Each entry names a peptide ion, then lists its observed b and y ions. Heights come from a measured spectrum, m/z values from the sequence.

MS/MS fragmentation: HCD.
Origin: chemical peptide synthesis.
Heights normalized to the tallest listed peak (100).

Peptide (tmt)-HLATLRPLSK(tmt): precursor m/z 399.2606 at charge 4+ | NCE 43
peak_mz:184.118 intensity:19 ion:b1 2+;
peak_mz:240.660 intensity:3 ion:b2 2+;
peak_mz:276.179 intensity:2 ion:b3 2+;
peak_mz:326.703 intensity:1 ion:b4 2+;
peak_mz:337.226 intensity:3 ion:y4 2+;
peak_mz:367.229 intensity:100 ion:b1;
peak_mz:376.276 intensity:9 ion:y1;
peak_mz:415.276 intensity:2 ion:y5 2+;
peak_mz:463.308 intensity:19 ion:y2;
peak_mz:471.819 intensity:4 ion:y6 2+;
peak_mz:480.313 intensity:7 ion:b2;
peak_mz:522.342 intensity:7 ion:y7 2+;
peak_mz:551.350 intensity:2 ion:b3;
peak_mz:557.861 intensity:7 ion:y8 2+;
peak_mz:576.392 intensity:5 ion:y3;
peak_mz:652.398 intensity:1 ion:b4;
peak_mz:673.445 intensity:17 ion:y4

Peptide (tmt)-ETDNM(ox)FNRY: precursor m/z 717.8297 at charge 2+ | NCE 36
peak_mz:338.182 intensity:5 ion:y2;
peak_mz:359.213 intensity:27 ion:b1;
peak_mz:452.225 intensity:5 ion:y3;
peak_mz:460.260 intensity:10 ion:b2;
peak_mz:575.287 intensity:100 ion:b3;
peak_mz:599.294 intensity:12 ion:y4;
peak_mz:627.293 intensity:8 ion:b8 2+;
peak_mz:689.330 intensity:55 ion:b4;
peak_mz:836.366 intensity:10 ion:b5;
peak_mz:860.372 intensity:8 ion:y6;
peak_mz:1076.447 intensity:5 ion:y8

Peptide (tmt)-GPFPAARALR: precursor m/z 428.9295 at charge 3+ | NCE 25
peak_mz:175.119 intensity:38 ion:y1;
peak_mz:258.174 intensity:2 ion:y4 2+;
peak_mz:287.192 intensity:28 ion:b1;
peak_mz:288.203 intensity:4 ion:y2;
peak_mz:293.693 intensity:4 ion:y5 2+;
peak_mz:359.240 intensity:15 ion:y3;
peak_mz:377.738 intensity:9 ion:y7 2+;
peak_mz:384.244 intensity:7 ion:b2;
peak_mz:463.774 intensity:13 ion:b7 2+;
peak_mz:499.293 intensity:10 ion:b8 2+;
peak_mz:499.798 intensity:23 ion:y9 2+;
peak_mz:531.313 intensity:100 ion:b3;
peak_mz:555.835 intensity:53 ion:b9 2+;
peak_mz:586.378 intensity:2 ion:y5;
peak_mz:657.415 intensity:2 ion:y6;
peak_mz:699.403 intensity:9 ion:b5;
peak_mz:754.468 intensity:3 ion:y7;
peak_mz:770.440 intensity:3 ion:b6

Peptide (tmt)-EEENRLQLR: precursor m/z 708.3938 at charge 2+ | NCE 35
peak_mz:175.119 intensity:100 ion:y1;
peak_mz:288.203 intensity:9 ion:y2;
peak_mz:359.213 intensity:37 ion:b1;
peak_mz:400.248 intensity:15 ion:y6 2+;
peak_mz:416.262 intensity:11 ion:y3;
peak_mz:444.225 intensity:10 ion:b5 2+;
peak_mz:464.770 intensity:14 ion:y7 2+;
peak_mz:488.255 intensity:32 ion:b2;
peak_mz:564.796 intensity:25 ion:b7 2+;
peak_mz:617.298 intensity:38 ion:b3;
peak_mz:621.338 intensity:30 ion:b8 2+;
peak_mz:685.447 intensity:4 ion:y5;
peak_mz:731.341 intensity:13 ion:b4;
peak_mz:799.490 intensity:18 ion:y6;
peak_mz:887.442 intensity:12 ion:b5;
peak_mz:928.532 intensity:9 ion:y7;
peak_mz:1000.526 intensity:4 ion:b6;
peak_mz:1057.575 intensity:12 ion:y8;
peak_mz:1128.585 intensity:13 ion:b7;
peak_mz:1241.669 intensity:58 ion:b8

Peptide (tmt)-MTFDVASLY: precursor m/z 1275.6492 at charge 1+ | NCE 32
peak_mz:361.211 intensity:14 ion:b1;
peak_mz:462.258 intensity:14 ion:b2;
peak_mz:609.327 intensity:9 ion:b3;
peak_mz:724.354 intensity:100 ion:b4;
peak_mz:823.422 intensity:33 ion:b5;
peak_mz:894.459 intensity:30 ion:b6;
peak_mz:981.491 intensity:22 ion:b7;
peak_mz:1094.575 intensity:6 ion:b8

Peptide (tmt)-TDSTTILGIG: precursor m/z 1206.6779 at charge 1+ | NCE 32
peak_mz:331.218 intensity:7 ion:b1;
peak_mz:446.245 intensity:35 ion:b2;
peak_mz:533.277 intensity:14 ion:b3;
peak_mz:634.325 intensity:28 ion:b4;
peak_mz:735.372 intensity:100 ion:b5;
peak_mz:848.456 intensity:89 ion:b6;
peak_mz:961.540 intensity:62 ion:b7;
peak_mz:1018.562 intensity:60 ion:b8;
peak_mz:1131.646 intensity:20 ion:b9

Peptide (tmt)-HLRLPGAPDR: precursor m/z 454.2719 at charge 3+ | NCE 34
peak_mz:175.119 intensity:100 ion:y1;
peak_mz:184.118 intensity:2 ion:b1 2+;
peak_mz:290.146 intensity:1 ion:y2;
peak_mz:306.659 intensity:30 ion:y6 2+;
peak_mz:318.711 intensity:49 ion:b3 2+;
peak_mz:363.201 intensity:1 ion:y7 2+;
peak_mz:367.229 intensity:19 ion:b1;
peak_mz:375.253 intensity:10 ion:b4 2+;
peak_mz:387.199 intensity:7 ion:y3;
peak_mz:441.251 intensity:3 ion:y8 2+;
peak_mz:452.290 intensity:9 ion:b6 2+;
peak_mz:458.236 intensity:4 ion:y4;
peak_mz:480.313 intensity:7 ion:b2;
peak_mz:487.809 intensity:38 ion:b7 2+;
peak_mz:497.793 intensity:9 ion:y9 2+;
peak_mz:515.257 intensity:17 ion:y5;
peak_mz:536.335 intensity:2 ion:b8 2+;
peak_mz:593.848 intensity:87 ion:b9 2+;
peak_mz:612.310 intensity:48 ion:y6;
peak_mz:636.414 intensity:2 ion:b3;
peak_mz:725.394 intensity:11 ion:y7

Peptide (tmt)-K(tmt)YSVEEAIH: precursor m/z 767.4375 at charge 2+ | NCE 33
peak_mz:156.077 intensity:100 ion:y1;
peak_mz:269.161 intensity:13 ion:y2;
peak_mz:340.198 intensity:4 ion:y3;
peak_mz:468.800 intensity:3 ion:b4 2+;
peak_mz:469.241 intensity:2 ion:y4;
peak_mz:533.321 intensity:15 ion:b5 2+;
peak_mz:587.428 intensity:10 ion:b1;
peak_mz:597.842 intensity:56 ion:b6 2+;
peak_mz:633.361 intensity:59 ion:b7 2+;
peak_mz:689.903 intensity:15 ion:b8 2+;
peak_mz:750.491 intensity:4 ion:b2;
peak_mz:837.523 intensity:4 ion:b3;
peak_mz:936.592 intensity:4 ion:b4;
peak_mz:1065.635 intensity:6 ion:b5;
peak_mz:1194.677 intensity:13 ion:b6;
peak_mz:1265.714 intensity:20 ion:b7;
peak_mz:1378.798 intensity:9 ion:b8

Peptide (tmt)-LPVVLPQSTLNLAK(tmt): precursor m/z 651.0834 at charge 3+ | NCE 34
peak_mz:343.254 intensity:14 ion:b1;
peak_mz:376.276 intensity:31 ion:y1;
peak_mz:447.313 intensity:55 ion:y2;
peak_mz:539.375 intensity:12 ion:b3;
peak_mz:560.397 intensity:22 ion:y3;
peak_mz:600.861 intensity:11 ion:y9 2+;
peak_mz:638.444 intensity:42 ion:b4;
peak_mz:657.403 intensity:5 ion:y10 2+;
peak_mz:674.440 intensity:48 ion:y4;
peak_mz:751.528 intensity:100 ion:b5;
peak_mz:787.524 intensity:10 ion:y5;
peak_mz:888.572 intensity:5 ion:y6;
peak_mz:975.604 intensity:6 ion:y7;
peak_mz:976.639 intensity:9 ion:b7;
peak_mz:1063.671 intensity:3 ion:b8;
peak_mz:1200.715 intensity:4 ion:y9

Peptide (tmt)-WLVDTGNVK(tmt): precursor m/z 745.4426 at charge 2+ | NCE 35
peak_mz:376.276 intensity:66 ion:y1;
peak_mz:416.250 intensity:100 ion:b1;
peak_mz:475.344 intensity:22 ion:y2;
peak_mz:529.334 intensity:78 ion:b2;
peak_mz:589.387 intensity:12 ion:y3;
peak_mz:628.402 intensity:42 ion:b3;
peak_mz:646.409 intensity:30 ion:y4;
peak_mz:743.429 intensity:85 ion:b4;
peak_mz:747.456 intensity:88 ion:y5;
peak_mz:844.477 intensity:16 ion:b5;
peak_mz:862.483 intensity:52 ion:y6;
peak_mz:901.498 intensity:9 ion:b6;
peak_mz:961.552 intensity:43 ion:y7;
peak_mz:1015.541 intensity:23 ion:b7;
peak_mz:1074.636 intensity:38 ion:y8;
peak_mz:1114.609 intensity:11 ion:b8

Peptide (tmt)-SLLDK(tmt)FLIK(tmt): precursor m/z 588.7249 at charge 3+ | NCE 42
peak_mz:317.202 intensity:51 ion:b1;
peak_mz:376.276 intensity:100 ion:y1;
peak_mz:430.286 intensity:43 ion:b2;
peak_mz:489.360 intensity:49 ion:y2;
peak_mz:508.331 intensity:30 ion:b5 2+;
peak_mz:543.370 intensity:26 ion:b3;
peak_mz:553.889 intensity:80 ion:y5 2+;
peak_mz:581.865 intensity:49 ion:b6 2+;
peak_mz:602.444 intensity:42 ion:y3;
peak_mz:611.402 intensity:15 ion:y6 2+;
peak_mz:638.407 intensity:40 ion:b7 2+;
peak_mz:658.397 intensity:81 ion:b4;
peak_mz:667.944 intensity:18 ion:y7 2+;
peak_mz:694.950 intensity:20 ion:b8 2+;
peak_mz:724.486 intensity:18 ion:y8 2+;
peak_mz:749.512 intensity:27 ion:y4;
peak_mz:1015.655 intensity:4 ion:b5;
peak_mz:1162.724 intensity:3 ion:b6

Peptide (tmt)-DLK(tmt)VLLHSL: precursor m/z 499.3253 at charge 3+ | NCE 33
peak_mz:110.071 intensity:44 ion:immonium H;
peak_mz:132.102 intensity:3 ion:y1;
peak_mz:219.134 intensity:12 ion:y2;
peak_mz:345.197 intensity:2 ion:b1;
peak_mz:356.193 intensity:7 ion:y3;
peak_mz:408.273 intensity:5 ion:b3 2+;
peak_mz:457.807 intensity:18 ion:b4 2+;
peak_mz:514.349 intensity:53 ion:b5 2+;
peak_mz:570.891 intensity:100 ion:b6 2+;
peak_mz:639.421 intensity:7 ion:b7 2+

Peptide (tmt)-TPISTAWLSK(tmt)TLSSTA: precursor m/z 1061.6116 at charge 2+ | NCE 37
peak_mz:331.218 intensity:100 ion:b1;
peak_mz:428.271 intensity:2 ion:b2;
peak_mz:541.355 intensity:14 ion:b3;
peak_mz:628.387 intensity:13 ion:b4;
peak_mz:729.434 intensity:14 ion:b5;
peak_mz:772.466 intensity:18 ion:b10 2+;
peak_mz:800.472 intensity:15 ion:b6;
peak_mz:822.990 intensity:18 ion:b11 2+;
peak_mz:879.532 intensity:13 ion:b12 2+;
peak_mz:923.048 intensity:12 ion:b13 2+;
peak_mz:936.556 intensity:9 ion:y7;
peak_mz:966.564 intensity:3 ion:b14 2+;
peak_mz:986.551 intensity:12 ion:b7;
peak_mz:1017.088 intensity:3 ion:b15 2+;
peak_mz:1023.588 intensity:20 ion:y8;
peak_mz:1099.635 intensity:8 ion:b8;
peak_mz:1136.672 intensity:12 ion:y9;
peak_mz:1186.667 intensity:2 ion:b9;
peak_mz:1322.752 intensity:8 ion:y10;
peak_mz:1393.789 intensity:4 ion:y11;
peak_mz:1494.837 intensity:3 ion:y12;
peak_mz:1581.869 intensity:4 ion:y13;
peak_mz:1792.005 intensity:4 ion:y15